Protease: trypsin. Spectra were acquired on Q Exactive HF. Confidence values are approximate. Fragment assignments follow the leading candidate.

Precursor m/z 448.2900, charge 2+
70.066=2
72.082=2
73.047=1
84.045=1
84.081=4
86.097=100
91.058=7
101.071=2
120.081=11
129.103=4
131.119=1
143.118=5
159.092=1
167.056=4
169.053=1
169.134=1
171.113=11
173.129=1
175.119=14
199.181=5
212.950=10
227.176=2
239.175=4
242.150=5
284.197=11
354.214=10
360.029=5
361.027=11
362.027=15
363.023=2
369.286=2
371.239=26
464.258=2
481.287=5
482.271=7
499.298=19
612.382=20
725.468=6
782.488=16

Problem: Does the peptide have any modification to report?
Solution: No, nothing to report.

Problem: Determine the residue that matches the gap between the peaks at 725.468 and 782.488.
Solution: The residue matching the gap of 57.020 is glycine (G), residue mass 57.021.

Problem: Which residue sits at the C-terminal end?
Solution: Arginine, i.e. R.

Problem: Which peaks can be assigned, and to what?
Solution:
- y1, 175.119
- y3, 371.239
- y4, 499.298
- y5, 612.382
- y6, 725.468
- y7, 782.488
- b2, 171.113
- b3, 284.197
- y3-NH3, 354.214
- y4-H2O, 481.287
- y4-NH3, 482.271
- a2, 143.118
- LL-CO internal, 199.181
- LL internal, 227.176
- LQ internal, 242.150
- imm. P, 70.066
- imm. V, 72.082
- imm. Q-NH3, 84.045
- imm. L/I, 86.097
- imm. Q, 101.071

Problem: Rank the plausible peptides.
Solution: LGLLQPVR (firm)

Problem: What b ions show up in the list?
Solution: b2 and b3.

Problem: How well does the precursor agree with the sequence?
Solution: Calculated m/z: 448.2898; error: +0.4 ppm.